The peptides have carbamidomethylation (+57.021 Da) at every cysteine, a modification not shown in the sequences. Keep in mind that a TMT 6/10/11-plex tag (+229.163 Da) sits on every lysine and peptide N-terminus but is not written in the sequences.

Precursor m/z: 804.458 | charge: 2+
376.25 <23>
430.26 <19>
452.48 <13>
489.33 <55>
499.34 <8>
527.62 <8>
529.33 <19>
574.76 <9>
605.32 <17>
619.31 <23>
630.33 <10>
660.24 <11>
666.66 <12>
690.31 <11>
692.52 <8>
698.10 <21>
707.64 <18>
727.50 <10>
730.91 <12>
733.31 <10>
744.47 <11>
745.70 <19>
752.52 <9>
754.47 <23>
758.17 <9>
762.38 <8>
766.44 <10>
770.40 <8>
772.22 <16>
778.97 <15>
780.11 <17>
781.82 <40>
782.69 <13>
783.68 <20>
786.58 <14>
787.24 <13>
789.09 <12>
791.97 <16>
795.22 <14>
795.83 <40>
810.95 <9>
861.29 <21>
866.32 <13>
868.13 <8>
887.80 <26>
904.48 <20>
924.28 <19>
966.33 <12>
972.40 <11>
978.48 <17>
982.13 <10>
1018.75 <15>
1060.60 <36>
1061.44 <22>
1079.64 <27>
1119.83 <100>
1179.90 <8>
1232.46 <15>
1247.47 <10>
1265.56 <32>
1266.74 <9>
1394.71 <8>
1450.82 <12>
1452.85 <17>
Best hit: LSVTNMEDLK (almost certain)
PTMs: only the fixed ones; Matched intensity: 24%; Bonds covered: 8 of 9; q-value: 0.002; Protein match: Diacylglycerol lipase-beta (Daglb, Q91WC9); Position in protein: 500-509; Precursor neutral mass: 1606.901 Da; Order taken from the database: E7-D8
Ion assignments: 376.25 = y1; 489.33 = y2; 733.31 = y4; 978.48 = y6; 1079.64 = y7; 1265.56 = y9; 430.26 = b2; 529.33 = b3; 630.33 = b4; 744.47 = b5; 795.83 = precursor-H2O++; 1266.74 = y9 M+1

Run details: Species listed for the study: Homo sapiens and Mus musculus. Sample details: material: sorted blood reticulocytes; method: TMT multiplexed, SPS-MS3 with FAIMS; fraction: BPRP fraction 08. Enzymatic digestion was performed using trypsin. Fragmentation by CID. Fragments were measured at unit resolution, so match them within 0.5 m/z.